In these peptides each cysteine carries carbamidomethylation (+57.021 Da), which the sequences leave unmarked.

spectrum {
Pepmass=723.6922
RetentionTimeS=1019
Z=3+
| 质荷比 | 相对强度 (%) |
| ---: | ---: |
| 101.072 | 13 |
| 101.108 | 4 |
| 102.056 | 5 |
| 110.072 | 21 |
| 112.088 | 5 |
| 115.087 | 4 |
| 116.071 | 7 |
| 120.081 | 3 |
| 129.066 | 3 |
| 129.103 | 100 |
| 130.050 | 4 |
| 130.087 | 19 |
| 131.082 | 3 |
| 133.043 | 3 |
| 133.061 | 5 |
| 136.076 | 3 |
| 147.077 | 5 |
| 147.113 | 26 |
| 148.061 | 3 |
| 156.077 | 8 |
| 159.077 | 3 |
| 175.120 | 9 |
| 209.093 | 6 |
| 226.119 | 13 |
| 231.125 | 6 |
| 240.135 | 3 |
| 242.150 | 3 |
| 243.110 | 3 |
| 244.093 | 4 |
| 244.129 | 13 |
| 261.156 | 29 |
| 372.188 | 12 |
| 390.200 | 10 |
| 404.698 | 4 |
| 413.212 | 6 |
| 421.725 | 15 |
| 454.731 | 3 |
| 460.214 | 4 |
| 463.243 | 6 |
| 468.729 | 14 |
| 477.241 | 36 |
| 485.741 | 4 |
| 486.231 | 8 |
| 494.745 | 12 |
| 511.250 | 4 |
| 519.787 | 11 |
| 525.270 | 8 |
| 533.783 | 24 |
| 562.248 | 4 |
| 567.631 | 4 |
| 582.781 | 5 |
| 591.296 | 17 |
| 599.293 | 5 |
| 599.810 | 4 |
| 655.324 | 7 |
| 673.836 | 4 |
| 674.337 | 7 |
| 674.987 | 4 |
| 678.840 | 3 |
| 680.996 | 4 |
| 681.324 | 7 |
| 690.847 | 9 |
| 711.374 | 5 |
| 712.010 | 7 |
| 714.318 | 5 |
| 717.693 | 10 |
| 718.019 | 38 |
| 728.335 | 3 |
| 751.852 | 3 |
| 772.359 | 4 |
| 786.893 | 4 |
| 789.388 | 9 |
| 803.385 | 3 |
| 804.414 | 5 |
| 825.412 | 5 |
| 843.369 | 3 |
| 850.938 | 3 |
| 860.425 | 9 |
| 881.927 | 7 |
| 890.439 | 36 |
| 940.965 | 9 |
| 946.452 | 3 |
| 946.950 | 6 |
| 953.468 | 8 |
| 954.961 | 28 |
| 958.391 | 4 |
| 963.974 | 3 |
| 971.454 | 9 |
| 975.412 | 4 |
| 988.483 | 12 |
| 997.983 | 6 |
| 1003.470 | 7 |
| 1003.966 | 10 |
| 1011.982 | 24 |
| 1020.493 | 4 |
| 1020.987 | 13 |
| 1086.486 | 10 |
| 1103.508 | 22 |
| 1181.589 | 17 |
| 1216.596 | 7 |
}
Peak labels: 147.113 = y1+ +K; 261.156 = y2+ +N; 131.082 = y2++; 390.200 = y3+ +E; 562.248 = y5+ +GD; 789.388 = y7+ +AR; 860.425 = y8+ +A; 988.483 = y9+ +Q; 494.745 = y9++; 1103.508 = y10+ +D; 1216.596 = y11+ +L; 1020.987 = y18++; 680.996 = y18+++; 711.374 = b6+; 825.412 = b7+ +N; 413.212 = b7++; 953.468 = b8+ +Q; 477.241 = b8++; 533.783 = b9++ +L; 1181.589 = b10+ +D; 591.296 = b10++; 655.324 = b11++ +Q; 690.847 = b12++ +A; 804.414 = b14++ +AR; 890.439 = b16++ +GD; 954.961 = b17++ +E; 1011.982 = b18++ +N; 129.103 = y1-H2O+; 130.087 = y1-NH3+; 244.129 = y2-NH3+; 372.188 = y3-H2O+; 772.359 = y7-NH3+; 971.454 = y9-NH3+; 485.741 = y9-H2O++; 486.231 = y9-NH3++; 1086.486 = y10-NH3+; 404.698 = b7-NH3++; 468.729 = b8-NH3++; 525.270 = b9-NH3++; 582.781 = b10-NH3++; 881.927 = b16-NH3++; 946.452 = b17-NH3++; 1003.470 = b18-NH3++; 101.108 = a1+; 717.693 = precursor-H2O+++; 718.019 = precursor-NH3+++; 159.077 = int(AS); 242.150 = int(QL); 243.110 = int(NQ); 244.093 = int(DQ); 101.072 = immonium Q; 102.056 = immonium E; 110.072 = immonium H; 112.088 = immonium R-NH3; 681.324 = y18+++ isotope; 946.950 = b17-NH3++ isotope; 1003.966 = b18-NH3++ isotope
Peptide call: KHRASMNQLDQAARGDENK
Estimated confidence: 0.99
Formula: C86H145N33O31S | Theoretical neutral mass: 2168.0505 Da | Precursor error: +2.0 ppm | Intensity explained: 77%

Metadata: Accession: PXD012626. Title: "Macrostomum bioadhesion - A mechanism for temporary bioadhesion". The material is from Macrostomum lignano. Sample conditions: strain: DV1; material: tail tissue; extract: deglycosylated. Proteolytic enzyme: Lys-N. Spectra from Q Exactive, fragmentation method HCD.